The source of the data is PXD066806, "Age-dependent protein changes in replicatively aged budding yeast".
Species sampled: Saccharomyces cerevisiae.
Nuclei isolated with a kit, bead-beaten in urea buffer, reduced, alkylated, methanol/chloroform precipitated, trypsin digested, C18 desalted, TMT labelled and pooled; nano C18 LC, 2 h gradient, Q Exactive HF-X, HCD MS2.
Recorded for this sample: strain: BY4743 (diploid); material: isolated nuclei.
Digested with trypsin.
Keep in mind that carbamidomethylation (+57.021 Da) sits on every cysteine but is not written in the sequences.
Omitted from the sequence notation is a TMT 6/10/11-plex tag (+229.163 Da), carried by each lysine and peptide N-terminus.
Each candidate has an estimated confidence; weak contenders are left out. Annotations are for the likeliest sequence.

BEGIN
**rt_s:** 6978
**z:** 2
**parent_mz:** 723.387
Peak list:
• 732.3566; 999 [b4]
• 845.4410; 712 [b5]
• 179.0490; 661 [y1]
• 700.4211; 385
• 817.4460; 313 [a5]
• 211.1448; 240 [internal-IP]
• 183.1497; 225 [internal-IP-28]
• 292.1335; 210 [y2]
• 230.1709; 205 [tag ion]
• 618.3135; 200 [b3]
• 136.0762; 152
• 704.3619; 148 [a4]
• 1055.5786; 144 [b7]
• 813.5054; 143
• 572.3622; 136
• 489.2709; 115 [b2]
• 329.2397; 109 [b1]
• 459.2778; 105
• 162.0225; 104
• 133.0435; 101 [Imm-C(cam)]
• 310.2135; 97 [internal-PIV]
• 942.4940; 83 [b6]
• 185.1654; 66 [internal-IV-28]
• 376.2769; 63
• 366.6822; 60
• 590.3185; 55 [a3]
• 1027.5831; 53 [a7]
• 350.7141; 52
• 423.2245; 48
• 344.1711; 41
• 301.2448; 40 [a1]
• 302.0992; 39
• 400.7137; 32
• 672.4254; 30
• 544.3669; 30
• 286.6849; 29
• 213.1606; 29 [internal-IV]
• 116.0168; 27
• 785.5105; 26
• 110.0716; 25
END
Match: VCENIPIVLC, confident
Mods: only the fixed ones; Molecular formula: C60[13C]4H109N14[15N]O18S2; Monoisotopic mass: 1444.7621 Da; Share of listed intensity explained: 76%; Cleavages seen: 9 of 9; Termini: one end was not made by the enzyme; Order taken from the database: none